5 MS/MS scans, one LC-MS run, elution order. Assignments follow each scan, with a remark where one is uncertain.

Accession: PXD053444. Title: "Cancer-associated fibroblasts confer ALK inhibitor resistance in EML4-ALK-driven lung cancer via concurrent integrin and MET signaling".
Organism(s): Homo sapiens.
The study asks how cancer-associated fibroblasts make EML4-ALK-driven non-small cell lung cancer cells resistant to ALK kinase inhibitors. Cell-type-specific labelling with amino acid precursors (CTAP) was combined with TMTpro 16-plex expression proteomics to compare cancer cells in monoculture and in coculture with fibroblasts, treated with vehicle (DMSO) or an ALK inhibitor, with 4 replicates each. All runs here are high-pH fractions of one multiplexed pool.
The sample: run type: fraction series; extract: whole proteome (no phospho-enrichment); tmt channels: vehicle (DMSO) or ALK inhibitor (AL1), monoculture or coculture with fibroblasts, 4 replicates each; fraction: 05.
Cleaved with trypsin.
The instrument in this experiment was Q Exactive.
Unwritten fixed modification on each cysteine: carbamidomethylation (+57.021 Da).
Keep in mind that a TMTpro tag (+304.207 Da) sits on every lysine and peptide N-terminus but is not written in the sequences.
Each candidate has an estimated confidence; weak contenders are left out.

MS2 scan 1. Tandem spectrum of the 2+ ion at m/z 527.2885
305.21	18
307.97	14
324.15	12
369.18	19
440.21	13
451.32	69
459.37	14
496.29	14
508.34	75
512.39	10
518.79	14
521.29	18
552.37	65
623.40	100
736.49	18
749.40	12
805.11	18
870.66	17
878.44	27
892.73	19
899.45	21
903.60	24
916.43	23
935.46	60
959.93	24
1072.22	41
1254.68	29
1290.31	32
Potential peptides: unassigned

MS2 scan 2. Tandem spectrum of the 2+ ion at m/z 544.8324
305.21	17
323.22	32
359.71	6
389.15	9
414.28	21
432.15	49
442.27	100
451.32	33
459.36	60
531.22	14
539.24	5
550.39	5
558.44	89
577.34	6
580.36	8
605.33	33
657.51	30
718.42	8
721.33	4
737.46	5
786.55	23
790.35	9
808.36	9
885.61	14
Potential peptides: no peptide assigned

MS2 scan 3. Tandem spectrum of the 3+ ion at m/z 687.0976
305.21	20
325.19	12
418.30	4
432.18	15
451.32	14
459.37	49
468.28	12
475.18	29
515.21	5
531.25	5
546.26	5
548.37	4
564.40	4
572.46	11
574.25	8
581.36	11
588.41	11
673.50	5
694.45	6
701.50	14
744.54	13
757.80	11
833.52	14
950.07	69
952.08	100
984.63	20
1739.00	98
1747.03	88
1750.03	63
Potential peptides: not identified

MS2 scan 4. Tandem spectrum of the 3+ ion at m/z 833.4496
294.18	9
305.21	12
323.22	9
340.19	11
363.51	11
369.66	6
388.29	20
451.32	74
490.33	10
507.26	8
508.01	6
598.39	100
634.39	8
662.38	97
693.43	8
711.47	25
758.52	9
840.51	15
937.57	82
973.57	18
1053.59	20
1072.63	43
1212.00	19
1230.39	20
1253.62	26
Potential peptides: none found

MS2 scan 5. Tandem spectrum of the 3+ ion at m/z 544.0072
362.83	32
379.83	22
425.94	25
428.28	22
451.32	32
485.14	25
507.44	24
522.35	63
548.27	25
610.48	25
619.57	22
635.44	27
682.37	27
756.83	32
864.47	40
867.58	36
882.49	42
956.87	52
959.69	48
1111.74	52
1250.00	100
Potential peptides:
1. TEFLSLLAK (0.90)
Bond coverage: 5 of 8 | Residues whose order the peaks leave open: T1-F3, L4-S5
Peaks accounted for: 451.32 (y1); 522.35 (y2); 635.44 (y3); 682.37 (b3); 864.47 (b5-H2O); 882.49 (b5)